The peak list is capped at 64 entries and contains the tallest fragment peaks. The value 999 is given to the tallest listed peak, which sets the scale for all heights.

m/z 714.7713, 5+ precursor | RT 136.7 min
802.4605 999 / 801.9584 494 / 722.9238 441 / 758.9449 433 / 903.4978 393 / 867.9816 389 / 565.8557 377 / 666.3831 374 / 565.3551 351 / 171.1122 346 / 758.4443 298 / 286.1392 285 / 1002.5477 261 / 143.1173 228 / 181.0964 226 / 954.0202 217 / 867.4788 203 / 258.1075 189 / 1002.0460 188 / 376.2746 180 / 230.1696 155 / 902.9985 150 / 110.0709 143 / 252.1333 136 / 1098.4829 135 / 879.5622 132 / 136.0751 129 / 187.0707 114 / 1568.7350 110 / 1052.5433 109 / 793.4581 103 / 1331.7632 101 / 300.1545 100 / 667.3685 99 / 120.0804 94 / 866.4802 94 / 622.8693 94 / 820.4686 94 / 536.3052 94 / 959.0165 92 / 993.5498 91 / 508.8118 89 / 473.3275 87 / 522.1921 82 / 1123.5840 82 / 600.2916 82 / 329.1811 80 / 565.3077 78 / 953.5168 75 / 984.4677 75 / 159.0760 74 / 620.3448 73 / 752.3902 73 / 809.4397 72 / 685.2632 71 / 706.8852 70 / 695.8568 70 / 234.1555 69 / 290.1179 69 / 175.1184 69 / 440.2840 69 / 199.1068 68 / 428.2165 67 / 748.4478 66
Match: VADALTQAVAHM[+15.9949]DDLPTAMSALSDLHAYK[+229.1629]LR, 0.98
Mods: oxidation on M12 and a TMT 6/10/11-plex tag on K29
Cleavages seen: 15 of 30
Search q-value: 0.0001
Order taken from the database: V1-A2, A4-L15, A27-L30
Annotated peaks: 175.1184 = y1, 879.5622 = y5, 440.2840 = y5 2+, 508.8118 = y6 2+, 565.3551 = y7 2+, 622.8693 = y8 2+, 1331.7632 = y9, 666.3831 = y9 2+, 722.9238 = y10 2+, 758.4443 = y11 2+, 801.9584 = y12 2+, 867.4788 = y13 2+, 902.9985 = y14 2+, 953.5168 = y15 2+, 1002.0460 = y16 2+, 171.1122 = b2, 286.1392 = b3, 984.4677 = b19 2+, 752.3902 = b8-H2O, 143.1173 = a2, 159.0760 = internal SA, 181.0964 = internal PT-H2O, 187.0707 = internal AD, 199.1068 = internal PT, 258.1075 = internal ADA, 290.1179 = internal AMS, 300.1545 = internal DAL, 110.0709 = imm H, 136.0751 = imm Y, 230.1696 = whole tag, 565.8557 = y7 2+ M+1, 758.9449 = y11 2+ M+1, 867.9816 = y13 2+ M+1, 1002.5477 = y16 2+ M+1

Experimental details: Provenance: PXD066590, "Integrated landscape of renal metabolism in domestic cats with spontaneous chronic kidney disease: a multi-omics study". In terms of species, the sample is from Felis catus. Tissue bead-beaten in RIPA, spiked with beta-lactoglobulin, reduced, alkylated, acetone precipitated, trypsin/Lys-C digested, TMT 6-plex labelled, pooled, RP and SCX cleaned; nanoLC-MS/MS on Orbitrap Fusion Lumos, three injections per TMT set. The sample: material: kidney medulla. Proteolysis was carried out with trypsin. The spectra were recorded on Orbitrap Fusion Lumos.